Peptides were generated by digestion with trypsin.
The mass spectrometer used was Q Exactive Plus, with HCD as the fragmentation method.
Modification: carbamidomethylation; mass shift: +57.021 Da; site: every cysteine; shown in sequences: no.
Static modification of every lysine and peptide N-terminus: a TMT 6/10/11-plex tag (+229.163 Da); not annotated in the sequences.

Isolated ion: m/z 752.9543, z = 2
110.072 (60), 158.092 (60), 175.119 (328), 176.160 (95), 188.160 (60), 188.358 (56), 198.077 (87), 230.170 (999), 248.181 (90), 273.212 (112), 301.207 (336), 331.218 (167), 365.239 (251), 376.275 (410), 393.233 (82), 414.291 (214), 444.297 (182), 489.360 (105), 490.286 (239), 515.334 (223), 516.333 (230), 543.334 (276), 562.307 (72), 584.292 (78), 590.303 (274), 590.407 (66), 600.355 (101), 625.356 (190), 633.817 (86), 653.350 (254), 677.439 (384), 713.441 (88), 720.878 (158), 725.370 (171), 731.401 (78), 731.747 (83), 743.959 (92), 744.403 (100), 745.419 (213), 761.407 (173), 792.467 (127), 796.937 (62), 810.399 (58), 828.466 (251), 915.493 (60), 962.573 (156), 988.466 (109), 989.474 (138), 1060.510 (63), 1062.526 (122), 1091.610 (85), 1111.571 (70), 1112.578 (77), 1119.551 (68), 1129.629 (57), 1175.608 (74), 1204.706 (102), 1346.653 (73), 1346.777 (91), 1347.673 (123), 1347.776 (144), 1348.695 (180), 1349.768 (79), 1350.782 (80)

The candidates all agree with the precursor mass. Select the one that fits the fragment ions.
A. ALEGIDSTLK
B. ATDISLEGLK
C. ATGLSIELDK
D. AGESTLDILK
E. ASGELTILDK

Candidate A. Counting the matched b and y ions gives 16 for A, 5 for B, 4 for C, 5 for D and 4 for E.

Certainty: 0.99
Peak annotations: 376.28 -> y1, 489.36 -> y2, 590.41 -> y3, 677.44 -> y4, 792.47 -> y5, 962.57 -> y7, 1091.61 -> y8, 1204.71 -> y9, 301.21 -> b1, 414.29 -> b2, 543.33 -> b3, 600.36 -> b4, 713.44 -> b5, 828.47 -> b6, 915.49 -> b7, 1129.63 -> b9, 273.21 -> a1, 515.33 -> a3, 230.17 -> intact tag